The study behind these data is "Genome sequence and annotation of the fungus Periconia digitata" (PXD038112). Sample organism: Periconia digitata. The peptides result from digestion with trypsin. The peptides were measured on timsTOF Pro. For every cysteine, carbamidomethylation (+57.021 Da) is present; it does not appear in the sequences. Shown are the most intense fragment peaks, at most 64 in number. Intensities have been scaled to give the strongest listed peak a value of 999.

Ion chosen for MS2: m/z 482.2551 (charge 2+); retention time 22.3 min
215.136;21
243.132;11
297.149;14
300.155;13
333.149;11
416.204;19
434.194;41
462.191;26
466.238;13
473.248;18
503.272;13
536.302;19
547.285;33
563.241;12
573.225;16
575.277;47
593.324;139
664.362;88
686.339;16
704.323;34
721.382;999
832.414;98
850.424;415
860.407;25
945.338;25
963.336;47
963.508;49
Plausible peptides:
* LEGAGFEIK 0.99
PTMs: none | Formula: C44H70N10O14 | Calculated monoisotopic mass: 962.5073 Da | Precursor error: -12.1 ppm | Backbone bonds with an ion: 7 of 8 | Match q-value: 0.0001 | From protein: sphingolipid C(9)-methyltransferase (PDIGIT_LOCUS14685, A0A9W4UW77) | Organism: Periconia digitata | Residues whose order the peaks leave open: I8-K9
Fragment annotation: 215.136 a2, 243.132 b2, 300.155 b3, 473.248 prec-H2O(2+), 536.302 y4, 547.285 a6, 575.277 b6, 593.324 y5, 664.362 y6, 704.323 b7, 721.382 y7, 832.414 y8-H2O, 850.424 y8, 963.508 prec